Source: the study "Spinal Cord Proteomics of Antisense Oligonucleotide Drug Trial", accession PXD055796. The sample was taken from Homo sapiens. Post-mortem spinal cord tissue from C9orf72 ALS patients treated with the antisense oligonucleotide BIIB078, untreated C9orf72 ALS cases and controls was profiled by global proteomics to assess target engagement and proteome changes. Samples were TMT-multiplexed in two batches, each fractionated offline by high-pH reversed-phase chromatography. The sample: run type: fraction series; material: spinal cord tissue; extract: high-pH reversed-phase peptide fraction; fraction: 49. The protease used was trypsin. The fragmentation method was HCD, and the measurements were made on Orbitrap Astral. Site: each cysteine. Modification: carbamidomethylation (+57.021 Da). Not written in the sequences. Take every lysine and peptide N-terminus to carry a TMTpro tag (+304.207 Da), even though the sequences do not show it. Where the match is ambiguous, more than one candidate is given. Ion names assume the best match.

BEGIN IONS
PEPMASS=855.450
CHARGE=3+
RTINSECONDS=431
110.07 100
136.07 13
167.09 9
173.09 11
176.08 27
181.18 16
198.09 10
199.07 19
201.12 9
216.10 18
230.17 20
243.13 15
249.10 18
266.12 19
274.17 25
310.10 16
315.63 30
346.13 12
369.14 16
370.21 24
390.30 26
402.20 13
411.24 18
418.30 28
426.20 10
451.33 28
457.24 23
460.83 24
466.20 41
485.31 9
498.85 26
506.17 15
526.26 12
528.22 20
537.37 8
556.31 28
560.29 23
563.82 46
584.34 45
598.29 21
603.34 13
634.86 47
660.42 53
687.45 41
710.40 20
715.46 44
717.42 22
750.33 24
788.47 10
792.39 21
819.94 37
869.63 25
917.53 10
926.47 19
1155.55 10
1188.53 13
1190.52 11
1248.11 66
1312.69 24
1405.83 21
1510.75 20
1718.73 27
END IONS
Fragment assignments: 110.07 is immonium H, 390.30 is a(1), 418.30 is b(1), 451.33 is y(1), 584.34 is b(7)++, 660.42 is b(3), 710.40 is y(4), 788.47 is b(4), 819.94 is b(11)++, 917.53 is b(5), 926.47 is y(6), 1155.55 is y(8), 1510.75 is y(11)
Candidate: LLEQEHIEINDTDSDGK (0.99)
Monoisotopic mass: 2563.3263 Da
Cleavages seen: 10 of 16
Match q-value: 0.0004
Protein match: 2-5A-dependent ribonuclease (RNASEL, Q05823)
Protein positions: 258-274
Measured neutral mass: 2563.328 Da
Order not shown by the fragments: L2-E3, E8-I9, N10-D11, T12-D13, S14-G16